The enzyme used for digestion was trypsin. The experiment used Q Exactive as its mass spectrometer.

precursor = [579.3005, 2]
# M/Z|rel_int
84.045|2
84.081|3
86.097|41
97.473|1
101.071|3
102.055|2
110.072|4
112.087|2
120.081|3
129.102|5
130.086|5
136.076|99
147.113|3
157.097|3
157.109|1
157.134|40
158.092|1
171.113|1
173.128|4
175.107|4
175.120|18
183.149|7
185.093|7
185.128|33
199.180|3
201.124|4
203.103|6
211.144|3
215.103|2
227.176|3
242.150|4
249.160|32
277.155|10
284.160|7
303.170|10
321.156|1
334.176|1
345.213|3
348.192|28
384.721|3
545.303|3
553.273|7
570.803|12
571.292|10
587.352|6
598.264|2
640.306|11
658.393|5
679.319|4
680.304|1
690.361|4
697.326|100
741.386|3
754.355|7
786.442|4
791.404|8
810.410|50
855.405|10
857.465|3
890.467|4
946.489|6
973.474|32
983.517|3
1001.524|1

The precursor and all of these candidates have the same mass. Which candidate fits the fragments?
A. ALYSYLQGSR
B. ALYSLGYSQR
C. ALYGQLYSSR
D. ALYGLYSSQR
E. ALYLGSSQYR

Answer: E
b and y ions matched in the spectrum: 5 for A, 6 for B, 5 for C, 6 for D and 8 for E.

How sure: very strong
Assignments:
- immonium Q-NH3, 84.045
- immonium L/I, 86.097
- immonium Q, 101.071
- immonium R-NH3, 112.087
- immonium Y, 136.076
- y1-H2O, 157.109
- a2, 157.134
- y1-NH3, 158.092
- internal LG, 171.113
- y1, 175.120
- b2, 185.128
- internal LY-CO, 249.160
- internal LY, 277.155
- y2-NH3, 321.156
- internal YLG, 334.176
- b3, 348.192
- y4, 553.273
- y5, 640.306
- y6-H2O, 679.319
- y6-NH3, 680.304
- y6, 697.326
- y7, 810.410
- y8, 973.474